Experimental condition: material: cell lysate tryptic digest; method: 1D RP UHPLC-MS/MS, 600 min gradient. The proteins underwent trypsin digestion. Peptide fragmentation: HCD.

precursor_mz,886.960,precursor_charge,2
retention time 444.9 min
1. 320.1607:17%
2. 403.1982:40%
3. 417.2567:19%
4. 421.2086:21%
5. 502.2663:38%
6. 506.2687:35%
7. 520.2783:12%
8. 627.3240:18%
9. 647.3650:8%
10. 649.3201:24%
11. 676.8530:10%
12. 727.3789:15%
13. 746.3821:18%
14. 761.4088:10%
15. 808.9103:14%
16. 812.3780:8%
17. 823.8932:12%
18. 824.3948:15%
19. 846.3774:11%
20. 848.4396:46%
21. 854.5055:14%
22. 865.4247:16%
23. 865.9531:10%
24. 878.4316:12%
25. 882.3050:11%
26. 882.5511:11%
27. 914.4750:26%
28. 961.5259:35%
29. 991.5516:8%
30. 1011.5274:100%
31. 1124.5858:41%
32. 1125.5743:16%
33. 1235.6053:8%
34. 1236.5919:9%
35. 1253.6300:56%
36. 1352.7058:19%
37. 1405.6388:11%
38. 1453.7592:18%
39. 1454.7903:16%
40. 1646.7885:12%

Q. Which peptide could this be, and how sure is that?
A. [Carbamyl]-LYTVEYLSNMVGGRK
Estimated confidence: 99%

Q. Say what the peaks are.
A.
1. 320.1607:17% [b(2)]
2. 403.1982:40% [b(3)-H2O]
3. 417.2567:19% [y(4)]
4. 421.2086:21% [b(3)]
5. 502.2663:38% [b(4)-H2O]
6. 506.2687:35% [unassigned]
7. 520.2783:12% [b(4)]
8. 627.3240:18% [y(11)^2+]
9. 647.3650:8% [y(6)]
10. 649.3201:24% [b(5)]
11. 676.8530:10% [y(12)^2+]
12. 727.3789:15% [y(13)^2+]
13. 746.3821:18% [unassigned]
14. 761.4088:10% [y(7)]
15. 808.9103:14% [y(14)^2+]
16. 812.3780:8% [b(6)]
17. 823.8932:12% [unassigned]
18. 824.3948:15% [unassigned]
19. 846.3774:11% [unassigned]
20. 848.4396:46% [y(8)]
21. 854.5055:14% [unassigned]
22. 865.4247:16% [unassigned]
23. 865.9531:10% [unassigned]
24. 878.4316:12% [prec-NH3^2+]
25. 882.3050:11% [unassigned]
26. 882.5511:11% [unassigned]
27. 914.4750:26% [unassigned]
28. 961.5259:35% [y(9)]
29. 991.5516:8% [unassigned]
30. 1011.5274:100% [unassigned]
31. 1124.5858:41% [y(10)]
32. 1125.5743:16% [unassigned]
33. 1235.6053:8% [unassigned]
34. 1236.5919:9% [unassigned]
35. 1253.6300:56% [y(11)]
36. 1352.7058:19% [y(12)]
37. 1405.6388:11% [unassigned]
38. 1453.7592:18% [y(13)]
39. 1454.7903:16% [unassigned]
40. 1646.7885:12% [unassigned]